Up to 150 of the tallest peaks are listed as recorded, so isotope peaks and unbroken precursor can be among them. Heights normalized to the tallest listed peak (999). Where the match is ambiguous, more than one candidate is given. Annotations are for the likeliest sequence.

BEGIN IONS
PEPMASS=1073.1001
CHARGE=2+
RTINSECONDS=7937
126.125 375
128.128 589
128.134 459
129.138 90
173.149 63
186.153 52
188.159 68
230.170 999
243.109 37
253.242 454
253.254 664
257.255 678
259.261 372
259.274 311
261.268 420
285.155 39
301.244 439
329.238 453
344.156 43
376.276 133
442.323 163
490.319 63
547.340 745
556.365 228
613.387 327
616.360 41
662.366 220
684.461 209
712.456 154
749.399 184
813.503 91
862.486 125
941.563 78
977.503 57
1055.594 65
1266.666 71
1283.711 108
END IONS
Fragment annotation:
- y1 +K(tmt), 376.276
- y2 +N, 490.319
- y3 +G, 547.340
- y4 +N(deam), 662.366
- y5 +S, 749.399
- y6 +I, 862.486
- y7 +D, 977.503
- b1 +(tmt)-V, 329.238
- b2 +L, 442.323
- b3 +N, 556.365
- b4 +G, 613.387
- b5 +V, 712.456
- b6 +T, 813.503
- b7 +Q, 941.563
- b10 +NLD, 1283.711
- a1, 301.244
- a5, 684.461
- internal QN, 243.109
- internal LNG, 285.155
- internal TQN, 344.156
- tag ion, 230.170
- tag reporter, 126.125
- tag reporter, 128.128
- tag reporter, 128.134
- tag reporter, 129.138
Best hit: (tmt)-VLNGVTQNLDISN(deam)GNK(tmt), 99%
PTMs: a TMT 6/10/11-plex tag on the N-terminus, deamidation on N13 and a TMT 6/10/11-plex tag on K16
Chemical formula: C86[13C]8H159N23[15N]2O31
Calculated mass: 2144.1843 Da
Precursor mass error: +0.6 ppm
From protein: Hemicentin (MGAL_10B047027, A0A8B6FU41)
Location: 1279-1294

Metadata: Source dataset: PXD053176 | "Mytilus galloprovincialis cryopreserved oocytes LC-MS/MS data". The sample is from Mytilus galloprovincialis. Sample details: material: oocytes; multiplexed conditions: seawater control, DMSO 1.5 M, ethylene glycol 1.5 M, each cryoprotectant with flash freezing or monitored slow freezing; fraction: 4. Proteolysis was carried out with trypsin. Run on LTQ Orbitrap Elite.